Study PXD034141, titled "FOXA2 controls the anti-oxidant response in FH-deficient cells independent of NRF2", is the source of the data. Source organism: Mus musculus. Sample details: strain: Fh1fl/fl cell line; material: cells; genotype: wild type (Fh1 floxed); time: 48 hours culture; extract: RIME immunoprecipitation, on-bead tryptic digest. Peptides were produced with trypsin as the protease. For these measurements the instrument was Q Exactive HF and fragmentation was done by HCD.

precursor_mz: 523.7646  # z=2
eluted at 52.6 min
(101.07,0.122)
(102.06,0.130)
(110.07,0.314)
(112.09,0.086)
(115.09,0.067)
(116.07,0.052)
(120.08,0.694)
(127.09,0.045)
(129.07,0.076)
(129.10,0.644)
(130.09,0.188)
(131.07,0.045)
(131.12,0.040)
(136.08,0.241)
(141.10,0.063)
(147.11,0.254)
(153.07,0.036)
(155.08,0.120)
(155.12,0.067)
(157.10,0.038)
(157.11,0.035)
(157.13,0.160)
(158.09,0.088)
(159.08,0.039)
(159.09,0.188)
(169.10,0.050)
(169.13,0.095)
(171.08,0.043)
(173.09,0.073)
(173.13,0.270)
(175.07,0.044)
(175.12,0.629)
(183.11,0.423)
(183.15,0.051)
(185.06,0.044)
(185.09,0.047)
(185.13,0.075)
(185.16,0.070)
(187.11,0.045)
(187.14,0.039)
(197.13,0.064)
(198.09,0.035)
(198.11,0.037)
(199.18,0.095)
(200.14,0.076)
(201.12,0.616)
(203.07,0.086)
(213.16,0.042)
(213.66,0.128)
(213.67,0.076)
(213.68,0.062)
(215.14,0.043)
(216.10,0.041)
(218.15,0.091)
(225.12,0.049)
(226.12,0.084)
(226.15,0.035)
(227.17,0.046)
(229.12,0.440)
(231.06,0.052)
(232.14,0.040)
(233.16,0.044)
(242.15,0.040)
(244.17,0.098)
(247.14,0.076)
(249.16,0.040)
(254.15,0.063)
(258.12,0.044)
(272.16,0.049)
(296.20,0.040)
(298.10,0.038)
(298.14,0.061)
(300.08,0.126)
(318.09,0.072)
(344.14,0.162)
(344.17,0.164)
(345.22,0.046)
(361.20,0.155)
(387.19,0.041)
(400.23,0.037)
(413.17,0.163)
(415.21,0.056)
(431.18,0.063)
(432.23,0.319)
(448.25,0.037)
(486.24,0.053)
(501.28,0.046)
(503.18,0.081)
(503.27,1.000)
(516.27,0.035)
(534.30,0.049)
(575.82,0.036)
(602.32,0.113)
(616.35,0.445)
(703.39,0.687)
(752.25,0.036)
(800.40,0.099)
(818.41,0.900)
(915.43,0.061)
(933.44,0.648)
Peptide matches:
#1 LDDSLAAWR, 0.99
Formula: C46H71N13O15
Monoisotopic mass: 1045.5193 Da
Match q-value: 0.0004
Observed mass: 1045.515 Da
Order taken from the database: none
Interpreted peaks: 112.09 = Imm-R-NH3; 157.11 = y1-H2O; 157.13 = internal LA-CO; 158.09 = y1-NH3; 159.09 = Imm-W; 175.07 = internal DS-CO; 175.12 = y1; 185.06 = internal DS-H2O; 185.13 = internal LA; 201.12 = a2; 203.07 = internal DS; 229.12 = b2; 231.06 = internal DD; 254.15 = internal SLA-H2O; 258.12 = internal AW; 272.16 = internal SLA; 300.08 = internal DDS-H2O; 318.09 = internal DDS; 344.14 = b3; 344.17 = y2-NH3; 361.20 = y2; 387.19 = internal DSLA; 413.17 = b4-H2O; 415.21 = y3-NH3; 431.18 = b4; 432.23 = y3; 486.24 = y4-NH3; 503.27 = y4; 616.35 = y5; 703.39 = y6; 800.40 = y7-H2O; 818.41 = y7; 915.43 = y8-H2O; 933.44 = y8